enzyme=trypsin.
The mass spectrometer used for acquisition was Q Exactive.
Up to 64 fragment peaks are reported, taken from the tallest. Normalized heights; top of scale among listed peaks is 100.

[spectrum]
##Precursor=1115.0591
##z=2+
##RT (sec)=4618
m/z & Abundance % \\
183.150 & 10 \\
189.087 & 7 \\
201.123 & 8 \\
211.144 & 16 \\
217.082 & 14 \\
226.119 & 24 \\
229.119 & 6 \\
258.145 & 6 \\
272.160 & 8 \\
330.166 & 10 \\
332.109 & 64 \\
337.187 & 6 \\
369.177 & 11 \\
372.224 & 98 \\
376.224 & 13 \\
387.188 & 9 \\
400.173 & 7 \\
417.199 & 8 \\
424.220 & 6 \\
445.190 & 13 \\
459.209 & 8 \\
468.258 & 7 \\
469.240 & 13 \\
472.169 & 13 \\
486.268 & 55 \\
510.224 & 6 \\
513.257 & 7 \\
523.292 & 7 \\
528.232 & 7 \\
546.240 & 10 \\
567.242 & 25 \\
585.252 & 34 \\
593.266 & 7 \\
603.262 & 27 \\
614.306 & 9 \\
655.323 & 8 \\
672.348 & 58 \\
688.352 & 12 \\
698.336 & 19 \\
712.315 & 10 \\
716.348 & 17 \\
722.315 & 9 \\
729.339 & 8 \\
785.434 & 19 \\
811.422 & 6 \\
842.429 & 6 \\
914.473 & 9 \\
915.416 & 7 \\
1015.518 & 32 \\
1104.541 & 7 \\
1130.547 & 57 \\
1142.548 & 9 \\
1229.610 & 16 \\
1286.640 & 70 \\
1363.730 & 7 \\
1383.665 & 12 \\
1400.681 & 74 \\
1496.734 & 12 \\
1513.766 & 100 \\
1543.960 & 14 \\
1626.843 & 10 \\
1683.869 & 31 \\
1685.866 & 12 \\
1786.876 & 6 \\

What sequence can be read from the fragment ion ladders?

For the precursor at m/z 1115.0591 in charge state 2+, the neutral mass is 2228.104 Da.

y series, C-terminal residue first, counted from water plus a proton (19.018):
y 372.224: +353.206 = an open gap
y 486.268: +114.044 = N
y 672.348: +186.080 = W
y 785.434: +113.086 = L/I
y 914.473: +129.039 = E
y 1015.518: +101.045 = T
y 1130.547: +115.029 = D
y 1229.610: +99.063 = V
y 1286.640: +57.030 = G
y 1400.681: +114.041 = N
y 1513.766: +113.085 = L/I
y 1626.843: +113.077 = L/I
y 1683.869: +57.026 = G
From the final y ion to the full peptide (MH+): 545.24 = an open gap

b series, N-terminal end first, starting from the mass of a proton (1.007):
b2 217.082: +216.075 = perhaps D + T, or E + S (order unknown)
b3 332.109: +115.027 = D
b4 445.190: +113.081 = L/I
b5 546.240: +101.050 = T
b6 603.262: +57.022 = G
b7 716.348: +113.086 = L/I

These steps get as far as <gap 216.075>DLTGLLNGVDTELWN<gap 353.206>, leaving the gaps open. L stands for leucine or isoleucine, which have the same mass.

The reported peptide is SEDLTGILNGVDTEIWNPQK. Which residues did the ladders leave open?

- SE: calculated 216.075, observed 216.075
- PQK: calculated 353.206, observed 353.206
The whole peptide comes to 2228.096 Da, against 2228.104 measured.

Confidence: 99%
Peak assignments:
* 372.224 = y3
* 486.268 = y4
* 672.348 = y5
* 785.434 = y6
* 914.473 = y7
* 1015.518 = y8
* 1130.547 = y9
* 1229.610 = y10
* 1286.640 = y11
* 1400.681 = y12
* 1513.766 = y13
* 1626.843 = y14
* 1683.869 = y15
* 217.082 = b2
* 332.109 = b3
* 445.190 = b4
* 546.240 = b5
* 603.262 = b6
* 716.348 = b7
* 258.145 = y2-NH3
* 468.258 = y4-H2O
* 469.240 = y4-NH3
* 655.323 = y5-NH3
* 1383.665 = y12-NH3
* 1496.734 = y13-NH3
* 528.232 = b5-H2O
* 585.252 = b6-H2O
* 698.336 = b7-H2O
* 811.422 = b8-H2O
* 189.087 = a2
* 417.199 = a4
* 688.352 = a7
* 201.123 = internal-DL-CO
* 226.119 = internal-PQ
* 229.119 = internal-DL
* 272.160 = internal-LTG
* 330.166 = internal-DLT
* 387.188 = internal-DLTG
* 459.209 = internal-EDLT